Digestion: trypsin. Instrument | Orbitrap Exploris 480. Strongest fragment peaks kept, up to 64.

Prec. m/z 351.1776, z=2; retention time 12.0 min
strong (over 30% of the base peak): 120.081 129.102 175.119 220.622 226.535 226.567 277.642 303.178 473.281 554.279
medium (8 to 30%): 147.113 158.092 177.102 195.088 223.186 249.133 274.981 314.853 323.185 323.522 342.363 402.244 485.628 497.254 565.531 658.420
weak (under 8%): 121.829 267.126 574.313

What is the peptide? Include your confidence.
FGGHGAR
Conf.: very strong, 99%

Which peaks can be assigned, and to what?
| m/z | ion |
|---|---|
| 175.12 | y1 |
| 303.18 | y3 |
| 220.62 | y4++ |
| 497.25 | y5 |
| 249.13 | y5++ |
| 554.28 | y6 |
| 277.64 | y6++ |
| 158.09 | y1-NH3 |
| 177.10 | a2 |
| 195.09 | internal GH |
| 120.08 | immonium F |

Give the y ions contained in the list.
y1, y3, y4, y5 and y6.

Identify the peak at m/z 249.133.
m/z 249.133 is labelled y5++, which refers to the last 5 residues (GHGAR), charge 2+.

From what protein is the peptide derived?
Ribosomal protein S9 (DAEQUDRAFT_685111, A0A165T267, Daedalea quercina), residues 130 to 136; it is shared, with other genes numbering 1.